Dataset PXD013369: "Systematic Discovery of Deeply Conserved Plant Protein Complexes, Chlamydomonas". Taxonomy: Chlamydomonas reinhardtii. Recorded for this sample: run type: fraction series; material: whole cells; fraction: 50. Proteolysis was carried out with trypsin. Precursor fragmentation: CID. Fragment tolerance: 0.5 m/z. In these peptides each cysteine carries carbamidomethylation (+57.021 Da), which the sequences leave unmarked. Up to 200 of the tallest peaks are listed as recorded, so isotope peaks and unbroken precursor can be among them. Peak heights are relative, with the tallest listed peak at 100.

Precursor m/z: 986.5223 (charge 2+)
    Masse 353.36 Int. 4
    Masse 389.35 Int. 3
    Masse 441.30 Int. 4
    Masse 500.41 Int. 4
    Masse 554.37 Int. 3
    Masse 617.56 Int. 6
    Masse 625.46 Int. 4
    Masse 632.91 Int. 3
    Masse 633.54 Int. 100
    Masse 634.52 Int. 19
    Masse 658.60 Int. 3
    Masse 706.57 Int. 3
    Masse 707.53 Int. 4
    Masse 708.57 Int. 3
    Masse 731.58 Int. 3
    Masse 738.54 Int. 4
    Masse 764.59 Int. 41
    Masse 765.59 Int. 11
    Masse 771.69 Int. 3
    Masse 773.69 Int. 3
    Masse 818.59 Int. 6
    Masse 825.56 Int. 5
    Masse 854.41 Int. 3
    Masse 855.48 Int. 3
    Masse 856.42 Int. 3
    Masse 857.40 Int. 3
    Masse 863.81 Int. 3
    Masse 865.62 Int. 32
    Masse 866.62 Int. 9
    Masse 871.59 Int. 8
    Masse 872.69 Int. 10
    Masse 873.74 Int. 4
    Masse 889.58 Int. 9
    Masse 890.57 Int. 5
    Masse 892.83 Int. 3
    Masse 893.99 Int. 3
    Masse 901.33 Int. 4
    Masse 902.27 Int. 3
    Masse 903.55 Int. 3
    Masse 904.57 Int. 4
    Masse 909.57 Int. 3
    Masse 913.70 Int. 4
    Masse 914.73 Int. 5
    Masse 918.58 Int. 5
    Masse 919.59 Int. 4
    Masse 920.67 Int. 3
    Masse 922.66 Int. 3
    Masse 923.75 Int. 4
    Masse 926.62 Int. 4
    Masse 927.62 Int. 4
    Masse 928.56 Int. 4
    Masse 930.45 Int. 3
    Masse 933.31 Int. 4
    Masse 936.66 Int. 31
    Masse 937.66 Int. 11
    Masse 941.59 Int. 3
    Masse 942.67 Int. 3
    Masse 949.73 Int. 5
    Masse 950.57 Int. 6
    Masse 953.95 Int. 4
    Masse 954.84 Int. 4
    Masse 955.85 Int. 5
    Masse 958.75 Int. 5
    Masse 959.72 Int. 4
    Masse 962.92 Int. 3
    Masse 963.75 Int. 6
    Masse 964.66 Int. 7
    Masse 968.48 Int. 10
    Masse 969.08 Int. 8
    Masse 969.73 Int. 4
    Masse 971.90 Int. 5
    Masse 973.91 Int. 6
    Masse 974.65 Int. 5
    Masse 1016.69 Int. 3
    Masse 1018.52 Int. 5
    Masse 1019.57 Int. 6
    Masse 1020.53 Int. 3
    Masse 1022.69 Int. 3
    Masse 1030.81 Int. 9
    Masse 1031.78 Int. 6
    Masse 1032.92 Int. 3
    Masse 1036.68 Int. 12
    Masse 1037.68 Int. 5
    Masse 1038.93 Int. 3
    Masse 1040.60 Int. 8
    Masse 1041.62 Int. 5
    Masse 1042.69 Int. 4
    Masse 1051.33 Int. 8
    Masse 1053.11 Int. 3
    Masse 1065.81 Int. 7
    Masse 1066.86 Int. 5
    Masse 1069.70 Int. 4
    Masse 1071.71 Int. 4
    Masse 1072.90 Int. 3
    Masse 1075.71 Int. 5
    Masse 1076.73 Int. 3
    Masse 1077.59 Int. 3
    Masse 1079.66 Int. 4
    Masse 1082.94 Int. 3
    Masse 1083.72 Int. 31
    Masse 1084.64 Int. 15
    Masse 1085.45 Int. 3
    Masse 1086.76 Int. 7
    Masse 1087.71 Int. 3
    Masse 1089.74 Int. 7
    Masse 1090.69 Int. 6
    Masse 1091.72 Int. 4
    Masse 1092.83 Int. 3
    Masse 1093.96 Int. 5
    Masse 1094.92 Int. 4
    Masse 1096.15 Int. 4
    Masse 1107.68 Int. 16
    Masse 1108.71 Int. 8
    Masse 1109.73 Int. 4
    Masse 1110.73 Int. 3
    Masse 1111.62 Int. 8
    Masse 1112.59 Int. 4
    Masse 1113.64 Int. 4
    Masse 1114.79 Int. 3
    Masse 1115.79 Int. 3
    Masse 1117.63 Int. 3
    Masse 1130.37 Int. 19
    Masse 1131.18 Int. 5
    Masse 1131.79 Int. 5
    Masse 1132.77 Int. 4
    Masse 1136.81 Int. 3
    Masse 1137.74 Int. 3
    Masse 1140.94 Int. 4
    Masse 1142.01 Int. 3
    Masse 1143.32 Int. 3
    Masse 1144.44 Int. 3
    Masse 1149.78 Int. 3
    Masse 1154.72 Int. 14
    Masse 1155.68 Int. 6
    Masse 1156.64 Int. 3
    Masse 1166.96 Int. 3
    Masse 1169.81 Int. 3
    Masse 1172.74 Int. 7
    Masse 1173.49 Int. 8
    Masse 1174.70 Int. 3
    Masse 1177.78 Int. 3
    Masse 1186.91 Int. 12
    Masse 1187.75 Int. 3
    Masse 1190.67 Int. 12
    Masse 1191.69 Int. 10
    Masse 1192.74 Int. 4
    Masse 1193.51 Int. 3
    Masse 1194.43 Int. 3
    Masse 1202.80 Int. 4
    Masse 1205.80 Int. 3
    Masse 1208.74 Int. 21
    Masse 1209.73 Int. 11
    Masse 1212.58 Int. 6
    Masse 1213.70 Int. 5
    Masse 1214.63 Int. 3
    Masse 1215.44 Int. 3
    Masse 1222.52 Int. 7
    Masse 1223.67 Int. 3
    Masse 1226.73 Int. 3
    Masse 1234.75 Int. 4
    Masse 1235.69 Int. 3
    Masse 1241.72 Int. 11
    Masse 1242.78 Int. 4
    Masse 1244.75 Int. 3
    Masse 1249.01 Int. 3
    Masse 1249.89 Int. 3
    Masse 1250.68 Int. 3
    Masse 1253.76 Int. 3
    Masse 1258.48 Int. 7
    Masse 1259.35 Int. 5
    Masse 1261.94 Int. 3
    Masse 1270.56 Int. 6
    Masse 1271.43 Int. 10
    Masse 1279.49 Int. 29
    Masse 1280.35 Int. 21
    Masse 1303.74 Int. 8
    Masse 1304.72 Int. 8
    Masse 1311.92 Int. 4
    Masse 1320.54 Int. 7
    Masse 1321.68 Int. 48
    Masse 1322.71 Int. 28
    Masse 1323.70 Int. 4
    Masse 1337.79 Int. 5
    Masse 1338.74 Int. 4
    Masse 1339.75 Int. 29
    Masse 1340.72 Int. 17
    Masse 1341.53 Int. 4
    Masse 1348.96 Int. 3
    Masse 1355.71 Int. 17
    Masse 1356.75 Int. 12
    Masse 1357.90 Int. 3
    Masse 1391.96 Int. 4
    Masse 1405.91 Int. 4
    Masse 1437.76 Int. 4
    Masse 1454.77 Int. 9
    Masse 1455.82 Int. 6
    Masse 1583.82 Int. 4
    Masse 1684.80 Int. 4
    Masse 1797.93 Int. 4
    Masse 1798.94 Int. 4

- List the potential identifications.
  AVFSLVNSAFATMPFTLR
Estimated confidence: confident

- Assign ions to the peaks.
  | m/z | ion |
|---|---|
| 633.54 | y5+ |
| 764.59 | y6+ |
| 865.62 | y7+ |
| 936.66 | y8+ |
| 1083.72 | y9+ |
| 1339.75 | b13+ |
| 1208.74 | b12+ |
| 634.52 | y5+ isotope |
| 1355.71 | y12+ |
| 1340.72 | b13+ isotope |
| 1107.68 | b11+ |
| 1084.64 | y9+ isotope |
| 1154.72 | y10+ |
| 1190.67 | b12-H2O+ |
| 1036.68 | b10+ |
| 1356.75 | y12+ isotope |
| 765.59 | y6+ isotope |
| 1209.73 | b12+ isotope |
| 1241.72 | y11+ |
| 937.66 | y8+ isotope |
| 1454.77 | y13+ |
| 889.58 | b9+ |
| 866.62 | y7+ isotope |
| 1108.71 | b11+ isotope |
| 871.59 | b9-H2O+ |
| 1089.74 | b11-H2O+ |
| 1155.68 | y10+ isotope |
| 617.56 | b6+ |
| 1455.82 | y13+ isotope |
| 818.59 | b8+ |
| 918.58 | y8-H2O+ |
| 890.57 | b9+ isotope |
| 1337.79 | y12-H2O+ |
| 1037.68 | b10+ isotope |
| 1242.78 | y11+ isotope |
| 500.41 | b5-H2O+ |
| 1583.82 | b15+ |
| 389.35 | y3+ |
| 731.58 | b7+ |